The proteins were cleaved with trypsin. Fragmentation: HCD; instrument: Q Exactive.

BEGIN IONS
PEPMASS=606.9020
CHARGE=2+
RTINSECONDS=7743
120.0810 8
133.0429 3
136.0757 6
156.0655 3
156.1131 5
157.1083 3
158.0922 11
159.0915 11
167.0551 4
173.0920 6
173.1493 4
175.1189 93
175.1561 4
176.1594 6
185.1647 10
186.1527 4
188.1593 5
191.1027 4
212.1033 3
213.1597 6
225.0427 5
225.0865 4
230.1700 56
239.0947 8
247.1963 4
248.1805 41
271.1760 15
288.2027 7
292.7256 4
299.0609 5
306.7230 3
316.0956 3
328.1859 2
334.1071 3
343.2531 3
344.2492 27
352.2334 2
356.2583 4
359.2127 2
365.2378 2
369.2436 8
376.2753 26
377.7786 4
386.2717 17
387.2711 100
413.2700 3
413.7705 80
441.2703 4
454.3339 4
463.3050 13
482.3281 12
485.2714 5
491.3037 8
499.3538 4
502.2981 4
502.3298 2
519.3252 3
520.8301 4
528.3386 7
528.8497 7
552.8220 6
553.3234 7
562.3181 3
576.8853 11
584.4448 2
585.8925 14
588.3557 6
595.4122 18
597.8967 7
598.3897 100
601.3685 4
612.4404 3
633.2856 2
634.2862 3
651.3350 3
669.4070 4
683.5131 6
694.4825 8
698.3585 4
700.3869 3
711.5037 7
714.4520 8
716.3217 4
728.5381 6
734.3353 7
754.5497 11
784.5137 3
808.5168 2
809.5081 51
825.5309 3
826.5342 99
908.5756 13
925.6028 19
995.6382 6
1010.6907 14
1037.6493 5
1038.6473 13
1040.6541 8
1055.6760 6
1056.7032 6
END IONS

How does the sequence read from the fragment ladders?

The 2+ precursor ion, m/z 606.9020, has neutral mass 1211.789 Da.

Starting from water plus a proton (19.018), the y series reads from the C-terminus:
y1 175.1189: +156.1011 = R
y2 288.2027: +113.0838 = L/I
y3 387.2711: +99.0684 = V
y4 502.2981: +115.0270 = D
y5 601.3685: +99.0704 = V
y6 714.4520: +113.0835 = L/I
Gap from the last y ion to MH+: 498.34 = possibly L/I + R, after taking off the terminal +229.16 (order not shown)

b ions read from the N-terminal end; the starting point is a proton (1.007):
b1 386.2717: +385.2644 = R with the terminal +229.16
b2 499.3538: +113.0821 = L/I
b3 612.4404: +113.0866 = L/I
b4 711.5037: +99.0633 = V
b5 826.5342: +115.0305 = D
b6 925.6028: +99.0686 = V
Subtracting water and the last b ion from MH+: 269.18 = possibly L/I + R (order not shown)

The peptide in the match is [+229.1629]-RLIVDVIR, at 1211.792 Da by calculation. The masses do not tell L from I, so that choice is not read from the ladders.

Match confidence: 0.99
Labelled peaks: 157.11 is y1-18; 158.09 is y1-17; 175.12 is y1; 185.16 is internal-IV-28; 213.16 is internal-IV; 230.17 is cleaved tag; 271.18 is y2-17; 288.20 is y2; 328.19 is internal-IVD; 356.26 is b4^2; 386.27 is b1; 387.27 is y3; 413.77 is b5^2; 441.27 is internal-LIVD; 463.31 is b6^2; 482.33 is b2-17; 485.27 is y4-17; 499.35 is b2; 502.30 is y4; 584.44 is a3; 595.41 is b3-17; 597.90 is precursor-18^2; 598.39 is precursor-17^2; 601.37 is y5; 612.44 is b3; 683.51 is a4; 694.48 is b4-17; 711.50 is b4; 714.45 is y6; 808.52 is b5-18; 809.51 is b5-17; 826.53 is b5; 908.58 is b6-17; 925.60 is b6